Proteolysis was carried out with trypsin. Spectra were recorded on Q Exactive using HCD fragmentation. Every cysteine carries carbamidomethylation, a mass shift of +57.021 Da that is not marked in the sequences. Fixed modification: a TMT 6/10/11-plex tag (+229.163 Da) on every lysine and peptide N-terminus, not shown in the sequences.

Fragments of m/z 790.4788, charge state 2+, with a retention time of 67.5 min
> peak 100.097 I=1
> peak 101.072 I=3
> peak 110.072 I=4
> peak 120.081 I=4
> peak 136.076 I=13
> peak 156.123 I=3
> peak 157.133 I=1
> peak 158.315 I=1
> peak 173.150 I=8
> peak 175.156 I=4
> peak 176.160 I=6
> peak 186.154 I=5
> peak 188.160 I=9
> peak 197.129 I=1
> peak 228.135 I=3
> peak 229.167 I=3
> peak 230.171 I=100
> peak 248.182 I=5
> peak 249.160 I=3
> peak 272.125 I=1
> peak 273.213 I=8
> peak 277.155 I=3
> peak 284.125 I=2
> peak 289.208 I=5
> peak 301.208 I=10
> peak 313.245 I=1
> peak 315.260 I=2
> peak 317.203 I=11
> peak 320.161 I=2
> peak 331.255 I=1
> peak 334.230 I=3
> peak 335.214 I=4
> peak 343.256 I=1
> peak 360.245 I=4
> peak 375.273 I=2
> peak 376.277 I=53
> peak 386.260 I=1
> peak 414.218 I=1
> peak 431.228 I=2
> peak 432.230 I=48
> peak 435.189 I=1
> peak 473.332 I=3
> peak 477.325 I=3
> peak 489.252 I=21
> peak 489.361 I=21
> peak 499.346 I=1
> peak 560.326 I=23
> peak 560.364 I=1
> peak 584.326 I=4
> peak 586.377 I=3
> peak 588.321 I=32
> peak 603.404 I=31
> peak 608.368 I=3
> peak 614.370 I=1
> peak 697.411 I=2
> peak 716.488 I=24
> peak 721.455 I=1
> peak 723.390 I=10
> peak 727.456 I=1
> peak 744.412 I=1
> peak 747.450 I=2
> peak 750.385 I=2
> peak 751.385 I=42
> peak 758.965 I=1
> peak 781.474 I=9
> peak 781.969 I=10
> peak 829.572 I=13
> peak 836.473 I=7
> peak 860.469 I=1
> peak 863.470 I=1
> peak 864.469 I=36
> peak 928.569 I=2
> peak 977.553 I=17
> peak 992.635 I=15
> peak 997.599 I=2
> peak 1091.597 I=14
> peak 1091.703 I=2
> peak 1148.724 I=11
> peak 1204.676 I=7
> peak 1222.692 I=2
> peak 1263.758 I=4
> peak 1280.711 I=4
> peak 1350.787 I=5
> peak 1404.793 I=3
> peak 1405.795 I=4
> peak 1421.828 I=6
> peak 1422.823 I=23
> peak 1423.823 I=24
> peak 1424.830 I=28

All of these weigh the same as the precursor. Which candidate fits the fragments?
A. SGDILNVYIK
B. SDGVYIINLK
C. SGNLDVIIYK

Answer: B, SDGVYIINLK. How many b and y ions does each candidate match? 8 for A, 18 for B and 4 for C.

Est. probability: 99%
Marked peaks: 136.08: imm Y, 228.14: internal IN, 230.17: cleaved tag, 249.16: internal YI-28, 272.13: internal DGV, 277.16: internal YI, 289.21: a1, 317.20: b1, 320.16: internal GVY, 376.28: y1, 414.22: b2-18, 432.23: b2, 435.19: internal DGVY, 489.25: b3, 489.36: y2, 560.33: a4, 586.38: y3-17, 588.32: b4, 603.40: y3, 716.49: y4, 723.39: a5, 751.39: b5, 781.47: prec-18(2+), 781.97: prec-17(2+), 829.57: y5, 836.47: a6, 864.47: b6, 977.55: b7, 992.64: y6, 1091.60: b8, 1091.70: y7, 1148.72: y8, 1204.68: b9, 1263.76: y9